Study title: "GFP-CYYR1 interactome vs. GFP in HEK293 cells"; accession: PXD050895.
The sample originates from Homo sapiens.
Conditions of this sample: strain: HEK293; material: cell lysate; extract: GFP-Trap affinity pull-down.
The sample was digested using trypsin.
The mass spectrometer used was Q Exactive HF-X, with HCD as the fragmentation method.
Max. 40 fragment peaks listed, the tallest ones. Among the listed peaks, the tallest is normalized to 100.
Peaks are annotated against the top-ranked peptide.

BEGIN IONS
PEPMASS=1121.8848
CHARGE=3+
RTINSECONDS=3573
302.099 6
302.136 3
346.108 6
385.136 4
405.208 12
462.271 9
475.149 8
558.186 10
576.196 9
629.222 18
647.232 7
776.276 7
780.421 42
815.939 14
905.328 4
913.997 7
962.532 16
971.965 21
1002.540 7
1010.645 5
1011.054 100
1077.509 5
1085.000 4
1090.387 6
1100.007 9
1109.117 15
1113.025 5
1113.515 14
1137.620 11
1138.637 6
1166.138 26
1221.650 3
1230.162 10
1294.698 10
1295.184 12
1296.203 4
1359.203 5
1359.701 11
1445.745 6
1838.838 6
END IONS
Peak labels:
- 302.099: int(DGE)
- 302.136: int(ETA)
- 346.108: b3
- 462.271: int(PPPVA)
- 475.149: b4
- 558.186: b5-H2O
- 576.196: b5
- 629.222: b6-H2O
- 647.232: b6
- 776.276: b7
- 780.421: y17^2
- 815.939: y18^2
- 905.328: b8
- 913.997: y20^2
- 962.532: y21^2
- 1002.540: y22-NH3^2
- 1011.054: y22^2
- 1090.387: b10
- 1109.117: y24^2
- 1137.620: y25^2
- 1166.138: y26^2
- 1221.650: y27-NH3^2
- 1230.162: y27^2
- 1294.698: y28^2
- 1359.203: y29^2
- 1359.701: y29^2 M+1
- 1445.745: y16-NH3
Leading candidate: [Acetyl]-MDGETAEEQGGPVPPPVAPGGPGLGGAPGGRREPK
Match confidence: 90%
Mods: acetylation on the N-terminus
Chemical formula: C143H227N43O49S
Theoretical neutral mass: 3362.6314 Da
Mass error: +0.4 ppm
Source protein: MAP kinase-activated protein kinase 3 (MAPKAPK3, Q16644)
Measured neutral mass: 3362.633 Da